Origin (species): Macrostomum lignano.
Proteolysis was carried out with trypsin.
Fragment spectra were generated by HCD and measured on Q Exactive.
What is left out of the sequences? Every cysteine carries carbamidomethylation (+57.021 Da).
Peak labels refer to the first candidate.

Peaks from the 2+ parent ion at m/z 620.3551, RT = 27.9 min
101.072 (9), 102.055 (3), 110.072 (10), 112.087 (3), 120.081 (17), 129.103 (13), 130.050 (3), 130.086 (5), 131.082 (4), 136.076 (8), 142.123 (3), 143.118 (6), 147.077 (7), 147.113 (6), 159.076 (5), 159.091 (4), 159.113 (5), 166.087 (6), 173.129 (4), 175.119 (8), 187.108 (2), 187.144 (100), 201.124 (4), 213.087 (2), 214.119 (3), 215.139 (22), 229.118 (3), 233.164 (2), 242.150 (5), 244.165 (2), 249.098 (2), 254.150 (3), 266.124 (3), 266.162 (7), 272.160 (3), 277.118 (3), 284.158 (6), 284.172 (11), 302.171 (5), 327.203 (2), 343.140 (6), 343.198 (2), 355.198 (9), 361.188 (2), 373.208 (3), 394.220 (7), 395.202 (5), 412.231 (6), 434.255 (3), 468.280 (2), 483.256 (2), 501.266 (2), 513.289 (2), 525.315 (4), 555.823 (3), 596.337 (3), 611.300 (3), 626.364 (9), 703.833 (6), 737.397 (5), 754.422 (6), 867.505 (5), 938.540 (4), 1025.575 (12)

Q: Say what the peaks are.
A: {"y1": 147.11, "y2": 284.17, "y3": 412.23, "y4": 525.32, "y5": 626.36, "y6": 754.42, "y7": 867.51, "y7²⁺": 434.26, "y8": 938.54, "y9": 1025.58, "y9²⁺": 513.29, "b2": 215.14, "b3": 302.17, "b4": 373.21, "y1-H2O": 129.10, "y1-NH3": 130.09, "y2-H2O": 266.16, "y3-H2O": 394.22, "y3-NH3": 395.20, "y6-NH3": 737.40, "b3-H2O": 284.16, "b4-H2O": 355.20, "b5-H2O": 468.28, "b6-H2O": 596.34, "a2": 187.14, "internal SA-CO": 131.08, "internal SA": 159.08, "internal LS-CO": 173.13, "internal LS": 201.12, "internal LQ": 242.15, "internal LSA-H2O": 254.15, "internal QH": 266.12, "internal LSA": 272.16, "internal LQT": 343.20, "imm. Q": 101.07, "imm. H": 110.07}

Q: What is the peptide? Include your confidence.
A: TLSALQTIQHK, very strong